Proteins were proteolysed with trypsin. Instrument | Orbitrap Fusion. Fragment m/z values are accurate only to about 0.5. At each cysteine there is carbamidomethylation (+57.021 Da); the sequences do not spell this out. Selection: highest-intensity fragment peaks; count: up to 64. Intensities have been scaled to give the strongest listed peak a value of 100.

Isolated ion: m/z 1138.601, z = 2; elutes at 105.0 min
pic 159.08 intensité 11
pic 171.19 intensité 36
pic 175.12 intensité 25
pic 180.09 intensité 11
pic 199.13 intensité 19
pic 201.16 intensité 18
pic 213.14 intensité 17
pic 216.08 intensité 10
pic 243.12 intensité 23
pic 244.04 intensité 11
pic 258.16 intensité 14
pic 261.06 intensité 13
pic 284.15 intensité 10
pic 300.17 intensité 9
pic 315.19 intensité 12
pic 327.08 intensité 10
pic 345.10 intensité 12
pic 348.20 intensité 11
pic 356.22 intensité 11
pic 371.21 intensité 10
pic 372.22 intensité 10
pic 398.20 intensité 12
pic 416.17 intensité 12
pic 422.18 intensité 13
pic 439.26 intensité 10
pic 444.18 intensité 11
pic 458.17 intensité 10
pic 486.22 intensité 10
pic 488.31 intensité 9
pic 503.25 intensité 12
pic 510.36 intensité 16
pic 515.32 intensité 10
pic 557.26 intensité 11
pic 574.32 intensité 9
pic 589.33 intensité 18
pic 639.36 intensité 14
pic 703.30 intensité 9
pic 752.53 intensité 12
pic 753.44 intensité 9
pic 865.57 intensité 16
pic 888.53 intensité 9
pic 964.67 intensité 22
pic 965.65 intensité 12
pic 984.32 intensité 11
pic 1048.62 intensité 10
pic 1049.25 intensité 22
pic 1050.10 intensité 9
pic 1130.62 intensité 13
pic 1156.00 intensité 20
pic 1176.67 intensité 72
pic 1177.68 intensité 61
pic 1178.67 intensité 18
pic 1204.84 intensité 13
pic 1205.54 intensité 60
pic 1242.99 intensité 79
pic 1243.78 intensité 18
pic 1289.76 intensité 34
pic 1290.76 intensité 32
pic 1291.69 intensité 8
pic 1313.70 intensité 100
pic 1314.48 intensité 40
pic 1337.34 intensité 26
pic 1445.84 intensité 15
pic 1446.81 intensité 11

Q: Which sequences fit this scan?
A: GGQLM[Oxidation]AEQGVLPDVLYTSLLR 0.99

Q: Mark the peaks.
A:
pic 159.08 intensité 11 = unknown
pic 171.19 intensité 36 = unknown
pic 175.12 intensité 25 = y1
pic 180.09 intensité 11 = unknown
pic 199.13 intensité 19 = unknown
pic 201.16 intensité 18 = unknown
pic 213.14 intensité 17 = unknown
pic 216.08 intensité 10 = unknown
pic 243.12 intensité 23 = b3
pic 244.04 intensité 11 = unknown
pic 258.16 intensité 14 = unknown
pic 261.06 intensité 13 = unknown
pic 284.15 intensité 10 = unknown
pic 300.17 intensité 9 = unknown
pic 315.19 intensité 12 = unknown
pic 327.08 intensité 10 = unknown
pic 345.10 intensité 12 = unknown
pic 348.20 intensité 11 = unknown
pic 356.22 intensité 11 = b4
pic 371.21 intensité 10 = unknown
pic 372.22 intensité 10 = unknown
pic 398.20 intensité 12 = unknown
pic 416.17 intensité 12 = unknown
pic 422.18 intensité 13 = unknown
pic 439.26 intensité 10 = unknown
pic 444.18 intensité 11 = unknown
pic 458.17 intensité 10 = unknown
pic 486.22 intensité 10 = b5-NH3
pic 488.31 intensité 9 = y4
pic 503.25 intensité 12 = b5
pic 510.36 intensité 16 = unknown
pic 515.32 intensité 10 = unknown
pic 557.26 intensité 11 = b6-NH3
pic 574.32 intensité 9 = b6
pic 589.33 intensité 18 = y5
pic 639.36 intensité 14 = unknown
pic 703.30 intensité 9 = b7
pic 752.53 intensité 12 = y6
pic 753.44 intensité 9 = unknown
pic 865.57 intensité 16 = y7
pic 888.53 intensité 9 = b9
pic 964.67 intensité 22 = y8
pic 965.65 intensité 12 = y8 isotope
pic 984.32 intensité 11 = unknown
pic 1048.62 intensité 10 = unknown
pic 1049.25 intensité 22 = unknown
pic 1050.10 intensité 9 = unknown
pic 1130.62 intensité 13 = unknown
pic 1156.00 intensité 20 = unknown
pic 1176.67 intensité 72 = y10
pic 1177.68 intensité 61 = y10 isotope
pic 1178.67 intensité 18 = unknown
pic 1204.84 intensité 13 = unknown
pic 1205.54 intensité 60 = unknown
pic 1242.99 intensité 79 = unknown
pic 1243.78 intensité 18 = unknown
pic 1289.76 intensité 34 = y11
pic 1290.76 intensité 32 = y11 isotope
pic 1291.69 intensité 8 = unknown
pic 1313.70 intensité 100 = unknown
pic 1314.48 intensité 40 = unknown
pic 1337.34 intensité 26 = unknown
pic 1445.84 intensité 15 = y13
pic 1446.81 intensité 11 = y13 isotope

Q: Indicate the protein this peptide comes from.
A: 2,3-bisphosphoglycerate-dependent phosphoglycerate mutase (gpmA, A0QR00), residues 39 to 59.